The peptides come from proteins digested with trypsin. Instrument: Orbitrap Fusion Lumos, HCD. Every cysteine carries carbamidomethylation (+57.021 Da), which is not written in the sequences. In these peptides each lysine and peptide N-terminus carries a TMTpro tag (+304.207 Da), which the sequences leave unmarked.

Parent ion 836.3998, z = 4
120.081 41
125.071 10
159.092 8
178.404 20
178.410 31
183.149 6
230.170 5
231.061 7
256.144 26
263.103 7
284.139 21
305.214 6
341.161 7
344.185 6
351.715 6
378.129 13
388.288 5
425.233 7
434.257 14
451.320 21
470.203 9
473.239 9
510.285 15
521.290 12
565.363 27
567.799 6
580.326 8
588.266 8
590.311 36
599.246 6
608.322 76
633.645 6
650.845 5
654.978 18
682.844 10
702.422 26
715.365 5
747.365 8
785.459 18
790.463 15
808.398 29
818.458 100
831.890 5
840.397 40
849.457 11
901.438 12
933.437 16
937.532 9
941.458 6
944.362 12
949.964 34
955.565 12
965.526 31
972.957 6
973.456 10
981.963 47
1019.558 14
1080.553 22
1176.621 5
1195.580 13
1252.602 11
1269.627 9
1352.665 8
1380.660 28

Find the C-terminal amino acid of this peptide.
Lysine, i.e. K.

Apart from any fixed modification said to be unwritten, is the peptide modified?
Yes (oxidation on M21).

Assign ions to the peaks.
451.320 -> y1 +K; 565.363 -> y2 +N; 702.422 -> y3 +H; 351.715 -> y3++; 849.457 -> y4 +M[+15.9949]; 425.233 -> y4++; 1019.558 -> y6 +GI; 510.285 -> y6++; 567.799 -> y7++ +D; 682.844 -> y9++ +TE; 747.365 -> y10++ +E; 840.397 -> y12++ +GE; 933.437 -> y13++ +W; 981.963 -> y14++ +P; 654.978 -> y14+++; 434.257 -> b1 +E; 521.290 -> b2 +S; 608.322 -> b3 +S; 818.458 -> b5 +PL; 965.526 -> b6 +F; 1080.553 -> b7 +D; 1195.580 -> b8 +D; 1252.602 -> b9 +G; 1380.660 -> b10 +Q; 785.459 -> y4-CH4SO; 955.565 -> y6-CH4SO; 650.845 -> y9-CH4SO++; 715.365 -> y10-CH4SO++; 808.398 -> y12-CH4SO++; 901.438 -> y13-CH4SO++; 949.964 -> y14-CH4SO++; 972.957 -> y14-H2O++; 973.456 -> y14-NH3++; 590.311 -> b3-H2O; 580.326 -> a3; 790.463 -> a5; 937.532 -> a6; 1352.665 -> a10; 831.890 -> p-H2O++++; 231.061 -> int(DD); 256.144 -> int(PW-CO); 263.103 -> int(FD); 284.139 -> int(PW); 341.161 -> int(PWG); 378.129 -> int(FDD); 470.203 -> int(PWGE); 473.239 -> int(PLFD); 588.266 -> int(PLFDD); 599.246 -> int(PWGEE); 120.081 -> immonium F; 159.092 -> immonium W; 305.214 -> cleaved tag

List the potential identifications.
- ESSPLFDDGQPWGEETEDGIM[+15.9949]HNK | 0.99

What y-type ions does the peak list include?
y1, y2, y3, y4, y6, y7, y9, y10, y12, y13 and y14.

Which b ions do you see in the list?
b1, b2, b3, b5, b6, b7, b8, b9 and b10.